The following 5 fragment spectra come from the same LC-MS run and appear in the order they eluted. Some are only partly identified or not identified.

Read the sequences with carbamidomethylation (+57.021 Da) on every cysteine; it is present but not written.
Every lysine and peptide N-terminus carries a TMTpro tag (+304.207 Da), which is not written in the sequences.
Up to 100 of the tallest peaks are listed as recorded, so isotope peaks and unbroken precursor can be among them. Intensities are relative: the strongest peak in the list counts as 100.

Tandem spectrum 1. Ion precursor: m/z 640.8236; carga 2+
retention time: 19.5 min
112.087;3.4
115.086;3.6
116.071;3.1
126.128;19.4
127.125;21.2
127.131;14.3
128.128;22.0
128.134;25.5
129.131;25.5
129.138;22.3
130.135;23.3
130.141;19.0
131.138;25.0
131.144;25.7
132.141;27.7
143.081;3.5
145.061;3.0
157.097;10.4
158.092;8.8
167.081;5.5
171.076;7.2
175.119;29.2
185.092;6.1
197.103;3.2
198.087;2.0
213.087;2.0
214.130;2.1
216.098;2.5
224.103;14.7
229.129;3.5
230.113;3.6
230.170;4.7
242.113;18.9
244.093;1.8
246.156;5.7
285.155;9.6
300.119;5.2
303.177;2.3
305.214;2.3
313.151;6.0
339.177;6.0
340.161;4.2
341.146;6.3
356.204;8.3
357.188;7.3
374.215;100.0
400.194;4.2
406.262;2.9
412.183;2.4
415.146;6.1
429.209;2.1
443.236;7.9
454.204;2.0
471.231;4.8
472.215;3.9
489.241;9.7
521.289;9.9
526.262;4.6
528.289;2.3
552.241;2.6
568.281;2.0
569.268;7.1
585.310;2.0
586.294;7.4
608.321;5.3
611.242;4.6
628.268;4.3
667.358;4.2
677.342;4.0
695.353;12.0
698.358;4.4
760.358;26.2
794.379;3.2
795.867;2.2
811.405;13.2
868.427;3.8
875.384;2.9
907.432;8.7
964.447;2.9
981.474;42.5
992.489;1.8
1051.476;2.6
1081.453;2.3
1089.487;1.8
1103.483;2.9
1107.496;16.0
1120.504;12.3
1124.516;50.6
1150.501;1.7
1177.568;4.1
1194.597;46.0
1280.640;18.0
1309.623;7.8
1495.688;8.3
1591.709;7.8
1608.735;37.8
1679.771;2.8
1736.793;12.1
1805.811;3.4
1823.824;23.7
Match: TDSSPN[Deamidated]QAR, 0.99
Bonds covered: 8 of 8 | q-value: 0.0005 | Taxon: Mus musculus | Measured neutral mass: 1279.633 Da
Ion assignments: 112.087 (immonium R-17), 126.128 (reporter ion), 127.125 (reporter ion), 127.131 (reporter ion), 128.128 (reporter ion), 128.134 (reporter ion), 129.131 (reporter ion), 129.138 (reporter ion), 130.135 (reporter ion), 130.141 (reporter ion), 131.138 (reporter ion), 131.144 (reporter ion), 132.141 (reporter ion), 158.092 (y1-17), 175.119 (y1), 229.129 (y2-17), 246.156 (y2), 300.119 (int SPN[Deamidated]), 305.214 (tag ion), 341.146 (int PN[Deamidated]Q), 356.204 (y3-18), 357.188 (y3-17), 374.215 (y3), 406.262 (b1), 412.183 (int PN[Deamidated]QA), 471.231 (y4-18), 472.215 (y4-17), 489.241 (y4), 521.289 (b2), 569.268 (y5-17), 586.294 (y5), 608.321 (b3), 667.358 (a4), 677.342 (b4-18), 695.353 (b4), 760.358 (y7), 875.384 (y8), 907.432 (b6), 1280.640 (p)

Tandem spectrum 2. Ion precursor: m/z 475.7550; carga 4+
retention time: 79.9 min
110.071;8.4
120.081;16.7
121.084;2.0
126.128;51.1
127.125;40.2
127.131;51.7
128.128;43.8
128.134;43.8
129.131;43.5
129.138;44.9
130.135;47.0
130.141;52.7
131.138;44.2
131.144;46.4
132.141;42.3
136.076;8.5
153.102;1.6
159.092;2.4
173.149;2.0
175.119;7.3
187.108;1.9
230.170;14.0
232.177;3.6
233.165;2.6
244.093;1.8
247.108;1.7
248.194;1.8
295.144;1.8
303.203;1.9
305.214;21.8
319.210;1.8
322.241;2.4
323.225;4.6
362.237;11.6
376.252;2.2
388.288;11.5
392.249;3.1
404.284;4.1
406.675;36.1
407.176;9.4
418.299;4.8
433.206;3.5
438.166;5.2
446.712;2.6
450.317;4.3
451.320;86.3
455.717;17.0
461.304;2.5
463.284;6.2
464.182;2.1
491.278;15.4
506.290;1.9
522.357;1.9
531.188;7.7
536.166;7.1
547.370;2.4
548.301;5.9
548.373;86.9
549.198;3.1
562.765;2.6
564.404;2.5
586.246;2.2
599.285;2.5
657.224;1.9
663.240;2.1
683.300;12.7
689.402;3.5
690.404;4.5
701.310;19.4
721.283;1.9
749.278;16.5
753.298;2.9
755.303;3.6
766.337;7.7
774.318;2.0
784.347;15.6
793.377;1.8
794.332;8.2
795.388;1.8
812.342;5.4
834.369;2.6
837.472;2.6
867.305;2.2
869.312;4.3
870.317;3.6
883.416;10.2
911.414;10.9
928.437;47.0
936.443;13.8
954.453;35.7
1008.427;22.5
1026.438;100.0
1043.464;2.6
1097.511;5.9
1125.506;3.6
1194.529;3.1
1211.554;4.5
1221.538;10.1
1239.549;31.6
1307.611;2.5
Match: GEGPEVDVNLPK + a calcium ion in place of two protons (+37.947 Da) (site open), 0.90
Taxon: Mus musculus | Measured neutral mass: 1898.991 Da
Ion assignments: 126.128 (reporter ion), 127.125 (reporter ion), 127.131 (reporter ion), 128.128 (reporter ion), 128.134 (reporter ion), 129.131 (reporter ion), 129.138 (reporter ion), 130.135 (reporter ion), 130.141 (reporter ion), 131.138 (reporter ion), 131.144 (reporter ion), 132.141 (reporter ion), 305.214 (tag ion), 362.237 (b1), 451.320 (y1), 463.284 (a2), 491.278 (b2), 548.301 (b3), 548.373 (y2), 784.347 (a5), 794.332 (b5-18), 812.342 (b5), 883.416 (a6), 911.414 (b6), 1008.427 (b7-18), 1026.438 (b7), 1097.511 (a8), 1125.506 (b8), 1211.554 (a9), 1221.538 (b9-18), 1239.549 (b9)

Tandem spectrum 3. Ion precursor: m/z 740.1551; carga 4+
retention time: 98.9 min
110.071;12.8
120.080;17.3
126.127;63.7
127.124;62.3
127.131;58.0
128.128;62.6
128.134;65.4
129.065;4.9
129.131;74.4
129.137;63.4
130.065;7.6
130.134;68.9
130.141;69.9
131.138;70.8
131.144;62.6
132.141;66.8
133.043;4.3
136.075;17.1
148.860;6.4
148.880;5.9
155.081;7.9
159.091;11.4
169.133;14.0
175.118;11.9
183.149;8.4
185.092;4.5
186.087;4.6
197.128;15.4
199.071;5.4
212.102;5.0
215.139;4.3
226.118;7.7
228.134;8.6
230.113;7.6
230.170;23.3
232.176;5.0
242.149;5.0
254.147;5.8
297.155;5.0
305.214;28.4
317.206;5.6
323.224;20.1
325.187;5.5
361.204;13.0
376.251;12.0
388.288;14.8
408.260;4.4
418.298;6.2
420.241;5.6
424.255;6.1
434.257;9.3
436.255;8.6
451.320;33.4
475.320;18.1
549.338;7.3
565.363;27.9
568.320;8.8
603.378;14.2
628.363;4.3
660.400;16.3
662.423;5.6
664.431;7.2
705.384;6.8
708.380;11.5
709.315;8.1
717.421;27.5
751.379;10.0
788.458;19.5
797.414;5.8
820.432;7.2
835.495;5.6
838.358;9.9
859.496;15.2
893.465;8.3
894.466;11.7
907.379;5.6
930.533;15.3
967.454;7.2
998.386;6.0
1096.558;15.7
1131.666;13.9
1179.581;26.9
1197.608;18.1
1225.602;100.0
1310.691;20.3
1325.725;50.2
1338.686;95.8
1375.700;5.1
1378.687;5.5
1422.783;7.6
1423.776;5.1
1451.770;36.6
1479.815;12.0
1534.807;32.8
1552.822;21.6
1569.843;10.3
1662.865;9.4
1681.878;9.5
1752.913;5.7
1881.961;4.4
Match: ERDVYEELLTQAEIQGNVNK via the M+1 peak, 0.99
Bonds covered: 11 of 19 | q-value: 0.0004 | Measured neutral mass: 2956.591 Da (M+1 peak)
Ion assignments: 126.127 (reporter ion), 127.124 (reporter ion), 127.131 (reporter ion), 128.128 (reporter ion), 128.134 (reporter ion), 129.131 (reporter ion), 129.137 (reporter ion), 130.134 (reporter ion), 130.141 (reporter ion), 131.138 (reporter ion), 131.144 (reporter ion), 132.141 (reporter ion), 136.075 (immonium Y), 305.214 (tag ion), 434.257 (b1), 451.320 (y1), 565.363 (y2), 664.431 (y3), 705.384 (b3), 835.495 (y5), 1096.558 (b6), 1197.608 (a7), 1225.602 (b7), 1310.691 (a8), 1338.686 (b8), 1423.776 (a9), 1451.770 (b9), 1534.807 (b10-18), 1552.822 (b10), 1662.865 (b11-18)

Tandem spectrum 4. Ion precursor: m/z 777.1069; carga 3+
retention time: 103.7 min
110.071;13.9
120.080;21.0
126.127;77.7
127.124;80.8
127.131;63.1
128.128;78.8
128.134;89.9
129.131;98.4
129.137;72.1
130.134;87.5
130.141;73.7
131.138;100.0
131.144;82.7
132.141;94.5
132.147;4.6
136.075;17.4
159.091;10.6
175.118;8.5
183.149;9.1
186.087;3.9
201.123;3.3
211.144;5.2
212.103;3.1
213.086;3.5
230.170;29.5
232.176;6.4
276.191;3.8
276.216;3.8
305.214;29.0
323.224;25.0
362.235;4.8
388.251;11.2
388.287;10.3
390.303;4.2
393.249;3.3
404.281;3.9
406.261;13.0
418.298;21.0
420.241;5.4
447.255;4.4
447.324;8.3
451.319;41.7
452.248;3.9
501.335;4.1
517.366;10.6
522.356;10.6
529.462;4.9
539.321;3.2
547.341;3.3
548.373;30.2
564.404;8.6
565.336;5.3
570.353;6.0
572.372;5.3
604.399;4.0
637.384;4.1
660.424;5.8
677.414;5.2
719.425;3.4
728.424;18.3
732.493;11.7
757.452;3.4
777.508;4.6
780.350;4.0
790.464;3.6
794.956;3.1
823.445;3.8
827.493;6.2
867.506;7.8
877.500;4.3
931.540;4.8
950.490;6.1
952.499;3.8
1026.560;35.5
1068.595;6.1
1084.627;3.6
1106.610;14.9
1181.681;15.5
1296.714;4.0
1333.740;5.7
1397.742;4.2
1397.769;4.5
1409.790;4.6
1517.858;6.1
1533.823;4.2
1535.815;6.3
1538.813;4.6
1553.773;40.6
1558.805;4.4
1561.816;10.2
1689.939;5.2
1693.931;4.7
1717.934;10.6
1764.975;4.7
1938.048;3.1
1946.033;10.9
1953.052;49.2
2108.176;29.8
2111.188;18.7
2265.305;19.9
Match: unidentified
Measured neutral mass: 2328.299 Da

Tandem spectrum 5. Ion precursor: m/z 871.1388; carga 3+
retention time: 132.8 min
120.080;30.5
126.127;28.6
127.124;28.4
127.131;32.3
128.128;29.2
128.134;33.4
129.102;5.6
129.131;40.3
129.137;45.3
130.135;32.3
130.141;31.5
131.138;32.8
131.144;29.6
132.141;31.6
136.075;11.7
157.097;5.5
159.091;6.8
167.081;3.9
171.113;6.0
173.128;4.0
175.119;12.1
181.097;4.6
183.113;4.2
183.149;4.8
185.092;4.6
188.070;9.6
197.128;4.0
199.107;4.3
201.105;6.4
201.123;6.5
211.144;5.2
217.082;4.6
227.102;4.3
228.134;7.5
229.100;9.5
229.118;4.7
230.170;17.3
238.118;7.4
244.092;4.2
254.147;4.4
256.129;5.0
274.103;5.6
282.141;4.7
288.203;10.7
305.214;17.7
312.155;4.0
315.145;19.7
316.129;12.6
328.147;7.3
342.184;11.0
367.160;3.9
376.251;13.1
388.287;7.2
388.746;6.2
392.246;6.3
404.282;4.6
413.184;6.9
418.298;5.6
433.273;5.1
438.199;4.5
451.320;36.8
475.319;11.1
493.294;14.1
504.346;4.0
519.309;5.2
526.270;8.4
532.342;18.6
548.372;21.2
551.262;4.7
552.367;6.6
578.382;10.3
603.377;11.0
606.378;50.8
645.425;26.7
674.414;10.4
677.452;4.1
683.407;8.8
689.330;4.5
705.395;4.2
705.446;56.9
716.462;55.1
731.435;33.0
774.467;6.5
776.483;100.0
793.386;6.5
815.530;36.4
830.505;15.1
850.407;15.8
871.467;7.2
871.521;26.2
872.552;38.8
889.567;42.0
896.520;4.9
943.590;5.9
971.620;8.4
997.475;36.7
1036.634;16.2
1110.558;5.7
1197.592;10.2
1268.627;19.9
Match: STIVAIFPSPMLYAGPTEVQW, 0.85
Bonds covered: 7 of 20 | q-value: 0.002 | Measured neutral mass: 2610.395 Da
Ion assignments: 120.080 (immonium F), 126.127 (reporter ion), 127.124 (reporter ion), 127.131 (reporter ion), 128.128 (reporter ion), 128.134 (reporter ion), 129.131 (reporter ion), 129.137 (reporter ion), 130.135 (reporter ion), 130.141 (reporter ion), 131.138 (reporter ion), 131.144 (reporter ion), 132.141 (reporter ion), 136.075 (immonium Y), 159.091 (immonium W), 238.118 (int GPT-18), 256.129 (int GPT), 305.214 (tag ion), 315.145 (y2-18), 316.129 (y2-17), 342.184 (int PML), 392.246 (b1), 413.184 (int PSPM), 493.294 (b2), 526.270 (int PSPML), 578.382 (a3), 606.378 (b3), 677.452 (a4), 689.330 (int PSPMLY), 705.446 (b4), 776.483 (b5), 889.567 (b6), 1036.634 (b7)

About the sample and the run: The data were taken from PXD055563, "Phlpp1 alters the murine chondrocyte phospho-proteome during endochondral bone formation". The sample was prepared from Mus musculus. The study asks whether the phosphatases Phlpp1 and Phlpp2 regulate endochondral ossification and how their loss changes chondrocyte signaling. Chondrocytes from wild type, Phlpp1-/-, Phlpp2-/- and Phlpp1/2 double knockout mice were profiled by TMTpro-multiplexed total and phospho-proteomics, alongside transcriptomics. Recorded for this sample: material: chondrocytes; extract: total protein (unenriched); fraction: 08. The digesting enzyme was trypsin. The spectra were recorded on Orbitrap Fusion Lumos.